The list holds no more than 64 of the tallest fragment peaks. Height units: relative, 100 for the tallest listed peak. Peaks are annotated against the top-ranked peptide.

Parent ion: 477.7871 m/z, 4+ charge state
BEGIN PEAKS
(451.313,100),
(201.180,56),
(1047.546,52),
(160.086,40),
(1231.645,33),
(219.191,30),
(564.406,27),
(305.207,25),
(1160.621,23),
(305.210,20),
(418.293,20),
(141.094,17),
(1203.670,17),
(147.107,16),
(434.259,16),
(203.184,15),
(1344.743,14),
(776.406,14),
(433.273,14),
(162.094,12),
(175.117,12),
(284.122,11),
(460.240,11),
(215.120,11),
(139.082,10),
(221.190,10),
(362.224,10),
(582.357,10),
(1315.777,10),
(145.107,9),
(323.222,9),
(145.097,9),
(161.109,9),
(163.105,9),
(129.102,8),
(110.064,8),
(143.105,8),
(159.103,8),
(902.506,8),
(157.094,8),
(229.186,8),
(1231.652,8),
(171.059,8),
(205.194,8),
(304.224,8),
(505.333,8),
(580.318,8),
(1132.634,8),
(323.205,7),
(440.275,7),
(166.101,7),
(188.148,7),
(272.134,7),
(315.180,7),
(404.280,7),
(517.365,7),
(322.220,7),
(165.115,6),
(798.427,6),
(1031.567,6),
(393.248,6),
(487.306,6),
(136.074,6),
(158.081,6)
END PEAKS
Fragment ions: 451.313 -> y1; 564.406 -> y2; 434.259 -> b1; 776.406 -> b4; 1047.546 -> b6; 1160.621 -> b7; 1231.652 -> b8; 1344.743 -> b9; 1132.634 -> a7; 1203.670 -> a8; 305.210 -> cleaved tag
Peptide candidates: {"(itraq8)-ENLDRDIALLK(itraq8)": "99%"}
PTMs: an iTRAQ 8-plex tag on the N-terminus and an iTRAQ 8-plex tag on K11
Molecular formula: C70[13C]14H146N22[15N]2O25
Calculated mass: 1907.1301 Da
Precursor neutral mass: 1907.119 Da

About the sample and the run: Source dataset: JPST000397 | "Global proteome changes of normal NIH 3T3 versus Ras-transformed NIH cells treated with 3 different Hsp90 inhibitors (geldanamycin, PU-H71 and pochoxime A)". Sample species: Mus musculus. Proteins were proteolysed with trypsin. MS used: TripleTOF 5600.